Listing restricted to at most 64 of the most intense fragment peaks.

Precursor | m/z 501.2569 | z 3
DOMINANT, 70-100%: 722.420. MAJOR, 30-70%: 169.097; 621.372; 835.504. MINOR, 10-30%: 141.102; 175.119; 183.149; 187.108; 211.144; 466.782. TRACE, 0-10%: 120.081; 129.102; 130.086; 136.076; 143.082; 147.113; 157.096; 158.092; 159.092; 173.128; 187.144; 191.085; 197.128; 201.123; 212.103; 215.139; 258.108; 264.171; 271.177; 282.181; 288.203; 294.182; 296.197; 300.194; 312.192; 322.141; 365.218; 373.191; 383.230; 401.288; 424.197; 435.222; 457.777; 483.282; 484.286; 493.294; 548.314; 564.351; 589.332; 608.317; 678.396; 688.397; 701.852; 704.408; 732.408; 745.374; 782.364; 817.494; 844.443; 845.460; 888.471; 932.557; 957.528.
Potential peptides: {"VGMEQLVHNATFR": 0.90}
Modified residues: none | Calculated mass: 1500.7507 Da | Precursor error: -1.2 ppm | Explained intensity: 9%
What each peak is: {"120.081": "F immonium", "129.102": "a2", "157.096": "b2", "158.092": "y1-NH3", "175.119": "y1", "373.191": "y6^2", "608.317": "y5", "701.852": "y12^2", "745.374": "y6", "844.443": "y7", "957.528": "y8"}

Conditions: Single run from the rat cardiomyoblast cell line H9c2, labelled GA. Experimental condition: strain: H9c2. The protease here was trypsin. Tandem mass spectra were obtained by HCD.